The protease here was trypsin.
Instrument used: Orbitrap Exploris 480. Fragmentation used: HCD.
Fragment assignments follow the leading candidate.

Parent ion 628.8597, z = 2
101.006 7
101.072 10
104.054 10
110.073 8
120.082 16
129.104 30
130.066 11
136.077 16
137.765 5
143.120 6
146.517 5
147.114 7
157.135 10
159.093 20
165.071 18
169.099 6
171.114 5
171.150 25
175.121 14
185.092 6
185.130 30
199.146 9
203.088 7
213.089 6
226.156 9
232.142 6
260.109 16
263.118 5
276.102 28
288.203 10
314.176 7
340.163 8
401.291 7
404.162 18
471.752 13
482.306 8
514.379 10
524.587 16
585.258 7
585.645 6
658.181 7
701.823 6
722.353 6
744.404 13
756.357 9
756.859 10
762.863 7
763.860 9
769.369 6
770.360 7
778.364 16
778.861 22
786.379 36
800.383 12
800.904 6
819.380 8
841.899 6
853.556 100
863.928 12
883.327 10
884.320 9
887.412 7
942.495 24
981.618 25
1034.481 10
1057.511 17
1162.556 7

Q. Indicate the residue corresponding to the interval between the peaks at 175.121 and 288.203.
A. With a residue mass of 113.084, leucine or isoleucine (L/I) matches the gap of 113.082.

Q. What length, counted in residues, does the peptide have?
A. It has 10 residues.

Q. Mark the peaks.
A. 101.072: imm. Q | 104.054: imm. M | 175.121: y1 | 276.102: b2 | 288.203: y2 | 340.163: b3-CH4SO | 401.291: y3 | 404.162: b3 | 482.306: y8-H2O²⁺ | 514.379: y4 | 853.556: y7 | 981.618: y8

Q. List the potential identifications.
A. M(ox)QQPEIILIR
Reliability: very strong

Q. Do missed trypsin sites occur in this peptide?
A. Count: 0.